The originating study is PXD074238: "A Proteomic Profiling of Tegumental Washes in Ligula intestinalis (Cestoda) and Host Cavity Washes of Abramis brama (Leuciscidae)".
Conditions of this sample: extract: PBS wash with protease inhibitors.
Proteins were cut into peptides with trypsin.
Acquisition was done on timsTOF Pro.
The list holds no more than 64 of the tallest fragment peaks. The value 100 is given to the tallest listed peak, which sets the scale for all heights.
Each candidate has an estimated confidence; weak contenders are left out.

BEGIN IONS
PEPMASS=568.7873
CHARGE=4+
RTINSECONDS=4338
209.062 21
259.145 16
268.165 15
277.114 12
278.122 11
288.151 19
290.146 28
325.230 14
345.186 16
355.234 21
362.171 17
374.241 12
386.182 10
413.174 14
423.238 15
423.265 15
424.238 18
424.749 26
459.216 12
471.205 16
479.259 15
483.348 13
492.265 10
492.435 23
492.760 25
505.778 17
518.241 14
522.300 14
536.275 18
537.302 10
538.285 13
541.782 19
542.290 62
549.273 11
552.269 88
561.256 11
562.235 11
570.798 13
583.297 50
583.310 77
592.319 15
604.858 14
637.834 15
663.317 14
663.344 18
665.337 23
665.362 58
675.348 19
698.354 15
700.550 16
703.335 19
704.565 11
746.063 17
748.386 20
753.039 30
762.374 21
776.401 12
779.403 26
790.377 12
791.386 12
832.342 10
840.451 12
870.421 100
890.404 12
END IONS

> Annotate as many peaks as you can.
259.15 = y2-NH3 | 386.18 = b3 | 423.24 = y3 | 492.27 = b8^2+ | 536.28 = y8-H2O^2+ | 541.78 = b9^2+ | 552.27 = y4 | 583.31 = b10-H2O^2+ | 592.32 = b10^2+ | 665.34 = b11-NH3^2+ | 665.36 = y5 | 762.37 = y6-NH3 | 779.40 = y6 | 870.42 = b7

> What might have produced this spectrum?
  RNDYIHALVTYFNIEFTR: 0.99

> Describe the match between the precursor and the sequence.
theoretical_mz=568.7932; error=-10.4 ppm.

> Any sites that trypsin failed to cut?
1, after R1.